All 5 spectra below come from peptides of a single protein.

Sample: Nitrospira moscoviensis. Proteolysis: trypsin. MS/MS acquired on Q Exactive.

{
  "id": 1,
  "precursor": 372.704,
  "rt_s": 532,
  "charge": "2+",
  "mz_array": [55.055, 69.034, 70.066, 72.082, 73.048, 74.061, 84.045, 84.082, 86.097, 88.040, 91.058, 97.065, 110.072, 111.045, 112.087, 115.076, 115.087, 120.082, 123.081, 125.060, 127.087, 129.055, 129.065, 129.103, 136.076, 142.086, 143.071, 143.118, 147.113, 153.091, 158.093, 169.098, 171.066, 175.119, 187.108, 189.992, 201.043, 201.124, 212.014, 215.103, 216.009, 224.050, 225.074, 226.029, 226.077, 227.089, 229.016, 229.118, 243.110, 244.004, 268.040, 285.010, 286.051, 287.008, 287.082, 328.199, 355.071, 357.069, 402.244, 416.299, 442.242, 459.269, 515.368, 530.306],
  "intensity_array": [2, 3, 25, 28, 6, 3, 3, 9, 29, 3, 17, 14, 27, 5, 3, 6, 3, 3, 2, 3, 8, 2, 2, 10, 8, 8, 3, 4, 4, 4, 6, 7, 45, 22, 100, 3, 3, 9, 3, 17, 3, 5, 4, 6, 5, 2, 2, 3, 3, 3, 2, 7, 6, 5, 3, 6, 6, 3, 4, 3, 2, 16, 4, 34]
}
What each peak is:
175.119 → y1
402.244 → y4
459.269 → y5
530.306 → y6
215.103 → b2
158.093 → y1-17
328.199 → y3-17
442.242 → y5-17
88.040 → a1
187.108 → a2
129.065 → internal AG
243.110 → internal AGGG
72.082 → V immonium
86.097 → L/I immonium
112.087 → R-17 immonium
Sequences that fit:
1. DVAGGGLR, probability 95%

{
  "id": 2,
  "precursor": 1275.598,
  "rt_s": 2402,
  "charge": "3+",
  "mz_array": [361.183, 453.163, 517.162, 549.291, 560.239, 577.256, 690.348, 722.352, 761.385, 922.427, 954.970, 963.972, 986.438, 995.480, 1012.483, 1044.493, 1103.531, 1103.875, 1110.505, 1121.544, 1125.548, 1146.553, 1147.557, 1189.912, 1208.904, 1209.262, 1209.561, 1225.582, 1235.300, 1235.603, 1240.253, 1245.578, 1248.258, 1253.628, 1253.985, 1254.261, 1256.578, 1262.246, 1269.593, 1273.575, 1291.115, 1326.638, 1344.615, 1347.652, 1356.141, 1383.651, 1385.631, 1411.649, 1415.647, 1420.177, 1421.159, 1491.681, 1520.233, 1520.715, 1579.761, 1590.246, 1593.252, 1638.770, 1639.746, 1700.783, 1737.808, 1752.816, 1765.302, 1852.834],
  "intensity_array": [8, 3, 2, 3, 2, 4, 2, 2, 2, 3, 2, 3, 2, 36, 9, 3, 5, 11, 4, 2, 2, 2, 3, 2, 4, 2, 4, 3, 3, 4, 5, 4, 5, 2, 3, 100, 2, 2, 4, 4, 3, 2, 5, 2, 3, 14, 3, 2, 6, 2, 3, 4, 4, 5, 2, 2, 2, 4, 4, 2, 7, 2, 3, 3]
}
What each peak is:
361.183 → y3
577.256 → y5
690.348 → y6
761.385 → y7
995.480 → y9
1110.505 → y10
1273.575 → y11
1344.615 → y12
1491.681 → y13
1638.770 → y14
1737.808 → y15
1852.834 → y16
1125.548 → y20(2+)
1356.141 → y25(2+)
1420.177 → y26(2+)
1520.233 → y28(2+)
1146.553 → y31(3+)
517.162 → b4
986.438 → b8
1044.493 → b19(2+)
1415.647 → b25(2+)
560.239 → y5-17
1347.652 → y25-17(2+)
1411.649 → y26-17(2+)
453.163 → b4-64
722.352 → b6-64
922.427 → b8-64
1639.746 → b16-64
1254.261 → parent-64(3+)
1269.593 → parent-18(3+)
Sequences that fit:
1. (pyro)-QM(ox)EEIRAEQMASATAGLRDVFFAYDSFAISEEGR, probability 99%

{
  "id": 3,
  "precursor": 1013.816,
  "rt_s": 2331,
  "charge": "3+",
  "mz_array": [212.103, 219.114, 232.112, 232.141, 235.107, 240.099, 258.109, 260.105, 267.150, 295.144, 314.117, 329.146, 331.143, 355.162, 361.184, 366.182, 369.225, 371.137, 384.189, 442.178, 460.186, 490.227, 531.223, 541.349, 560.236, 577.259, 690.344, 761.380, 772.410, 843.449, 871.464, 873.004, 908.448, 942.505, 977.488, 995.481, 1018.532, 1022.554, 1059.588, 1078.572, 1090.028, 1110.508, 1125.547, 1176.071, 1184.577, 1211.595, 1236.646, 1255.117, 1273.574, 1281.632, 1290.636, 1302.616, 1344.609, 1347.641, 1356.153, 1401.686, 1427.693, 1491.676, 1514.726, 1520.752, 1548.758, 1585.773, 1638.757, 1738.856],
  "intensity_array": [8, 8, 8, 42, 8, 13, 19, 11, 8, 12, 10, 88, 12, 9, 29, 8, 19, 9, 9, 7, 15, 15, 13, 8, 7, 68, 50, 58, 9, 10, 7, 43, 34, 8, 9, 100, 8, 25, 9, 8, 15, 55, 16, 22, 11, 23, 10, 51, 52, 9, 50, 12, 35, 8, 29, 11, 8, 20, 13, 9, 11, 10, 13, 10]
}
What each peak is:
232.141 → y2
361.184 → y3
490.227 → y4
577.259 → y5
690.344 → y6
761.380 → y7
908.448 → y8
995.481 → y9
1110.508 → y10
1273.574 → y11
1344.609 → y12
1491.676 → y13
1638.757 → y14
1090.028 → y19(2+)
1125.547 → y20(2+)
1176.071 → y21(2+)
1211.595 → y22(2+)
1255.117 → y23(2+)
1290.636 → y24(2+)
1356.153 → y25(2+)
329.146 → b3
460.186 → b4
531.223 → b5
1302.616 → b13
1401.686 → b14
1548.758 → b15
560.236 → y5-17
1281.632 → y24-18(2+)
1347.641 → y25-17(2+)
442.178 → b4-18
1520.752 → a15
219.114 → internal FA
232.112 → internal QM-28
235.107 → internal AY
240.099 → internal EQ-18
258.109 → internal EQ
260.105 → internal QM
267.150 → internal FF-28
295.144 → internal FF
331.143 → internal QMA
366.182 → internal FFA
Sequences that fit:
1. AEQMASATAGLRDVFFAYDSFAISEEGR, probability 99%

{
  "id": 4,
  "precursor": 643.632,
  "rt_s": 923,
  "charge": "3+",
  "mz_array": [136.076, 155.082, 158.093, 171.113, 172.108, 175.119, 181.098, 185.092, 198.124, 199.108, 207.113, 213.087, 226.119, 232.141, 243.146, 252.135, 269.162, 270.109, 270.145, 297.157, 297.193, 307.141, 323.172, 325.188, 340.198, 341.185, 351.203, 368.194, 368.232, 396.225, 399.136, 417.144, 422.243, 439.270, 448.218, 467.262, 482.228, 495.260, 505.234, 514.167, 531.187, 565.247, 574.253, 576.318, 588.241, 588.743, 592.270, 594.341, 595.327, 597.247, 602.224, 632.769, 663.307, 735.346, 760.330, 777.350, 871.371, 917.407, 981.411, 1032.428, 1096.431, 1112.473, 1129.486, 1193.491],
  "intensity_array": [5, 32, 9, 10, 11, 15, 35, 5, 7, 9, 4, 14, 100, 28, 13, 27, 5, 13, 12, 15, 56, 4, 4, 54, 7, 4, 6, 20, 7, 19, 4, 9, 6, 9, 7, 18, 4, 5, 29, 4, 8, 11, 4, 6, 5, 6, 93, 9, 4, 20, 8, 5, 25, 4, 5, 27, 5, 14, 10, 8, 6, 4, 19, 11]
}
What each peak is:
175.119 → y1
232.141 → y2
181.098 → y3(2+)
448.218 → y4
505.234 → y5
592.270 → y6
663.307 → y7
777.350 → y8
981.411 → y10
1096.431 → y11
1193.491 → y12
597.247 → y12(2+)
632.769 → y13(2+)
297.157 → b4
368.194 → b5
467.262 → b6
158.093 → y1-17
574.253 → y6-18
760.330 → y8-17
917.407 → y10-64
1129.486 → y12-64
565.247 → y12-64(2+)
588.241 → y12-18(2+)
269.162 → a4
340.198 → a5
439.270 → a6
155.082 → internal PG
171.113 → internal AV
185.092 → internal PD-28
199.108 → internal PT
213.087 → internal PD
226.119 → internal APG
252.135 → internal PTA-18
270.109 → internal PDG
270.145 → internal PTA
325.188 → internal PGAV
417.144 → internal PDGM(ox)
422.243 → internal PGAVP
482.228 → internal PTAPD
531.187 → internal PDGM(ox)N
602.224 → internal PDGM(ox)NA
588.743 → y12-18(2+) M+1
Sequences that fit:
1. AAPGAVPTAPDGM(ox)NASGSEGR, probability 99%

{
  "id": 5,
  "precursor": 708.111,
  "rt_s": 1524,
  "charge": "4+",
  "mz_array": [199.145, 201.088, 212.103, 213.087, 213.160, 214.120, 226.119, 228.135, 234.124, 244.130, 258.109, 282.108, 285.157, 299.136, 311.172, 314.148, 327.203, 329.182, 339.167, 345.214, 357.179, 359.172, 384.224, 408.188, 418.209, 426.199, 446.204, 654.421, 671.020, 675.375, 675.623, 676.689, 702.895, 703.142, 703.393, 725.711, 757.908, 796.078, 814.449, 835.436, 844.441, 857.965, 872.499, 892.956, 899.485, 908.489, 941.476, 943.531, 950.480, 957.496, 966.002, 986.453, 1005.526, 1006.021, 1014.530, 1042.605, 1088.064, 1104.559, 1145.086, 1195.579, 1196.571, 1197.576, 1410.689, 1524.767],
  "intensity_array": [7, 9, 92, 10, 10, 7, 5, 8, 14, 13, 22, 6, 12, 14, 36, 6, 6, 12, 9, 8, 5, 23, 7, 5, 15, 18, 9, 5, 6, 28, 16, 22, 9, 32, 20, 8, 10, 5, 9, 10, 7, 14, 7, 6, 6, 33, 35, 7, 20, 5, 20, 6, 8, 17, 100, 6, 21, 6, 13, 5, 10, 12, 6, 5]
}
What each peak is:
872.499 → y9
943.531 → y10
1042.605 → y11
757.908 → y15(2+)
814.449 → y16(2+)
857.965 → y17(2+)
908.489 → y18(2+)
966.002 → y19(2+)
1014.530 → y20(2+)
676.689 → y20(3+)
1088.064 → y21(2+)
725.711 → y21(3+)
1145.086 → y22(2+)
796.078 → y23(3+)
201.088 → b2
258.109 → b3
357.179 → b4
244.130 → y2-18
899.485 → y18-18(2+)
957.496 → y19-17(2+)
1005.526 → y20-18(2+)
1006.021 → y20-17(2+)
339.167 → b4-18
426.199 → b5-18
329.182 → a4
212.103 → internal PN
213.087 → internal PD
228.135 → internal AGV
285.157 → internal VAGG
299.136 → internal SPN
359.172 → internal PNF
446.204 → internal SPNF
Sequences that fit:
1. EAGVSPNFPDTSLSNRDVAGGGLRGLDK, probability 99%

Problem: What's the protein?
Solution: Peptidoglycan-associated protein (pal, A0A0K2GHI3).

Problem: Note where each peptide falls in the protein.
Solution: AAPGAVPTAPDGMNASGSEGR (46-66), EAGVSPNFPDTSLSNRDVAGGGLRGLDK (67-94), DVAGGGLR (83-90), QMEEIRAEQMASATAGLRDVFFAYDSFAISEEGR (121-154), AEQMASATAGLRDVFFAYDSFAISEEGR (127-154).

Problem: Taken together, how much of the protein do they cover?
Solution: 83 of its 246 residues (34%).